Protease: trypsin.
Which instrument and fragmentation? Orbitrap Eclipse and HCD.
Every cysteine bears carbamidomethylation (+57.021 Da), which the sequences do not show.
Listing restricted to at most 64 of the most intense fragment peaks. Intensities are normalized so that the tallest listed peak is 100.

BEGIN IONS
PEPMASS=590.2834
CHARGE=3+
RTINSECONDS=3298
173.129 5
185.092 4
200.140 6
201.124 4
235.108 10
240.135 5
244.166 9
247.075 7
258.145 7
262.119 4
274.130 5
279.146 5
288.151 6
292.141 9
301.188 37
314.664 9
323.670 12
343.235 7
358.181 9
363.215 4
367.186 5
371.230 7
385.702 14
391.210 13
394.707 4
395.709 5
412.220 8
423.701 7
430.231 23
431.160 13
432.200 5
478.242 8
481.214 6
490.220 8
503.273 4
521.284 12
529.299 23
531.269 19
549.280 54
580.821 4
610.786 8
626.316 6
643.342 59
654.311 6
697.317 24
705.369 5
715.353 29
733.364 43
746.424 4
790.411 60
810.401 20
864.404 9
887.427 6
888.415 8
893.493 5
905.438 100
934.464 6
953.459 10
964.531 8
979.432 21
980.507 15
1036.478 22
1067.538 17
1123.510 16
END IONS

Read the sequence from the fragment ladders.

Converting the precursor at m/z 590.2834 (3+) to neutral mass gives 1767.828 Da.

Beginning at water plus a proton (19.018), read the y ions from the C-terminus:
y2 244.166: +225.148 = tentatively K + P, order unknown
y3 301.188: +57.022 = G
y4 430.231: +129.043 = E
y5 529.299: +99.068 = V
y6 643.342: +114.043 = N
y7 790.411: +147.069 = F
y8 905.438: +115.027 = D
y9 1036.478: +131.040 = M
y10 1123.510: +87.032 = S
How far from the last y ion to MH+? 645.33 = a stretch of undetermined residues

b series | from N-terminus | start H+ (1.007):
b? 292.141: +291.134 = tentatively Q + Y, order unknown
b? 391.210: +99.069 = V
b? 478.242: +87.032 = S
b? 549.280: +71.038 = A
b? 733.364: +184.084 = tentatively P + S, order unknown
b? 864.404: +131.040 = M
b? 979.432: +115.028 = D

Between the cleavages of b 549.280 and y 1123.510, by the precursor mass: 97.05 = P

These singly charged ions give only part of the sequence: [291.134]VSAPSMDFNVEG[225.148].

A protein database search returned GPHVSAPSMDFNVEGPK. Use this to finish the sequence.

GPH weighs 291.133, for the gap of 291.134.
PK weighs 225.148, for the gap of 225.148.
Whole peptide: calculated 1767.825 Da, measured 1767.828.

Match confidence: 0.99
Interpreted peaks: 244.166 -> y(2) | 301.188 -> y(3) | 430.231 -> y(4) | 529.299 -> y(5) | 643.342 -> y(6) | 790.411 -> y(7) | 395.709 -> y(7)^2+ | 905.438 -> y(8) | 1036.478 -> y(9) | 1123.510 -> y(10) | 610.786 -> y(11)^2+ | 292.141 -> b(3) | 391.210 -> b(4) | 478.242 -> b(5) | 549.280 -> b(6) | 323.670 -> b(7)^2+ | 733.364 -> b(8) | 367.186 -> b(8)^2+ | 864.404 -> b(9) | 979.432 -> b(10) | 490.220 -> b(10)^2+ | 412.220 -> y(4)-H2O | 626.316 -> y(6)-NH3 | 887.427 -> y(8)-H2O | 888.415 -> y(8)-NH3 | 274.130 -> b(3)-H2O | 531.269 -> b(6)-H2O | 314.664 -> b(7)-H2O^2+ | 715.353 -> b(8)-H2O | 358.181 -> b(8)-H2O^2+ | 423.701 -> b(9)-H2O^2+ | 481.214 -> b(10)-H2O^2+ | 363.215 -> a(4) | 521.284 -> a(6) | 705.369 -> a(8) | 185.092 -> PS internal | 247.075 -> MD internal | 262.119 -> FN internal | 431.160 -> PSMD internal
Probable co-eluting peptide: ISGLIYEETR (2+, m/z 590.82): 201.124 -> b(2) | 258.145 -> b(3) | 371.230 -> b(4) | 697.317 -> y(5) | 810.401 -> y(6) | 980.507 -> y(8) | 1067.538 -> y(9)